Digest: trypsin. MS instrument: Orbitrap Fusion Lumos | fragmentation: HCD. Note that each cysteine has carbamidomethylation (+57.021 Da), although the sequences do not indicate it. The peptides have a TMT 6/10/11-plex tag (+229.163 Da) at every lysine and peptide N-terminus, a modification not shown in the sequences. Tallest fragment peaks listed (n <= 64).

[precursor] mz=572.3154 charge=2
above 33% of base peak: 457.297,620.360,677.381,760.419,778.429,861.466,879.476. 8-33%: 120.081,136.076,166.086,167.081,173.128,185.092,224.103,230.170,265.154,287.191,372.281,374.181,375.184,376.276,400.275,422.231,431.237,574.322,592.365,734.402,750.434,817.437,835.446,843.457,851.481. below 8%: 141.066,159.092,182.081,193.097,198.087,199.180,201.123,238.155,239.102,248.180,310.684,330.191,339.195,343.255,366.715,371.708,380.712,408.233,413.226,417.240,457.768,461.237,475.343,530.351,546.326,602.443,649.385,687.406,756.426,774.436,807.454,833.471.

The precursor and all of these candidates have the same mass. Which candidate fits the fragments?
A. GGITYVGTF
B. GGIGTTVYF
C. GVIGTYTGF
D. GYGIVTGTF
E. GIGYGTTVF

Pick E, GIGYGTTVF. Count of matched b and y ions: 3 for A, 3 for B, 2 for C, 3 for D and 9 for E.

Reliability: almost certain, 99%
Peak labels: 120.081 -> immonium F; 136.076 -> immonium Y; 166.086 -> y1+; 173.128 -> int. TV-CO; 201.123 -> int. TV; 230.170 -> cleaved tag; 265.154 -> y2+; 287.191 -> b1+; 372.281 -> a2+; 400.275 -> b2+; 457.297 -> b3+; 592.365 -> a4+; 620.360 -> b4+; 649.385 -> a5+; 677.381 -> b5+; 750.434 -> a6+; 760.419 -> b6-H2O+; 778.429 -> b6+; 851.481 -> a7+; 861.466 -> b7-H2O+; 879.476 -> b7+